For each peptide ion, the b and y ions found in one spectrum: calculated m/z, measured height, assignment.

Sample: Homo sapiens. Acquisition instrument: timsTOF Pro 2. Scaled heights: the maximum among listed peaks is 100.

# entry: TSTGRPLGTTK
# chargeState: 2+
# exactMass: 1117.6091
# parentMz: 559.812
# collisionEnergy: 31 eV
406.230 = 72 [y4]
503.257 = 42 [b5]
600.310 = 12 [b6]
616.366 = 78 [y6]
713.394 = 37 [b7]
770.416 = 100 [b8]
772.468 = 59 [y7]
829.489 = 100 [y8]
871.463 = 65 [b9]
930.537 = 57 [y9]
972.511 = 79 [b10]
1017.569 = 32 [y10]

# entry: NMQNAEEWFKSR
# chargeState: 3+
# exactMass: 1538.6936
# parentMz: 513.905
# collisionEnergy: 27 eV
246.091 = 20 [b2]
426.722 = 66 [y6++]
488.192 = 30 [b4]
526.762 = 86 [y8++]
537.314 = 62 [y4]
583.783 = 100 [y9++]
639.782 = 75 [b10++]
647.812 = 64 [y10++]
713.333 = 79 [y11++]
723.394 = 49 [y5]
852.436 = 55 [y6]
1052.516 = 18 [y8]
1166.559 = 13 [y9]

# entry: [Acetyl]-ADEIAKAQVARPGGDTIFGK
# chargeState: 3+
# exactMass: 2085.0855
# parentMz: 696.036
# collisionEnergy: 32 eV
229.082 = 27 [b2]
351.203 = 45 [y3]
358.124 = 82 [b3]
471.209 = 67 [b4]
542.246 = 48 [b5]
565.334 = 32 [y5]
598.325 = 45 [b11++]
670.341 = 8 [b6]
673.365 = 66 [y13++]
675.362 = 23 [b13++]
708.883 = 84 [y14++]
741.378 = 7 [b7]
761.386 = 54 [b15++]
772.931 = 65 [y15++]
794.404 = 24 [y8]
808.449 = 100 [y16++]
811.910 = 50 [b16++]
864.991 = 51 [y17++]
868.452 = 82 [b17++]
869.436 = 27 [b8]
891.457 = 47 [y9]
929.513 = 39 [y18++]
941.987 = 64 [b18++]
968.505 = 12 [b9]
970.497 = 39 [b19++]
987.026 = 22 [y19++]
1039.542 = 33 [b10]
1118.595 = 23 [y11]
1195.643 = 21 [b11]
1217.664 = 24 [y12]